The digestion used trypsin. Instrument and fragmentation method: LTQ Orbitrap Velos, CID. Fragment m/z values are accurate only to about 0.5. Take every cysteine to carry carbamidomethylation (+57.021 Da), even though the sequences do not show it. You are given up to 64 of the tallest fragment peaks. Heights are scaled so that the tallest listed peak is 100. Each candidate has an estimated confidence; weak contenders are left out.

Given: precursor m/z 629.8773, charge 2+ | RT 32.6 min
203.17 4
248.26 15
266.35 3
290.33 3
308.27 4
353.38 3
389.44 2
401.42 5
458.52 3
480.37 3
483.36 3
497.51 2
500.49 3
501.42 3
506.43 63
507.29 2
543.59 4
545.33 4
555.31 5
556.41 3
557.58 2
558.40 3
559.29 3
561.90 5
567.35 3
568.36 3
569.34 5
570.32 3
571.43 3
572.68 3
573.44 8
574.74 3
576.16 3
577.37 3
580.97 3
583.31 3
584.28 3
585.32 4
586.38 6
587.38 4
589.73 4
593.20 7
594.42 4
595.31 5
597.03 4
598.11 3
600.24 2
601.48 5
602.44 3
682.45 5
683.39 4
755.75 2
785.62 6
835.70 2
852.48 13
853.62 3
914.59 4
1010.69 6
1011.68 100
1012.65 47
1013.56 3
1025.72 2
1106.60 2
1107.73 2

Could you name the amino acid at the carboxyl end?
Lysine (K).

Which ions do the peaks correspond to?
266.35	y2
785.62	y6
914.59	y7
1011.68	y8
506.43	y8 2+
248.26	b2
1106.60	b9
1012.65	y8 M+1

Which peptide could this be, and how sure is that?
LK(+6.02)PEYQEVIK(+6.02)
Confidence: 0.95
Runners-up: none

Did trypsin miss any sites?
None.

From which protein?
Squalene synthase ERG9 (ERG9, P29704), residues 136 to 145.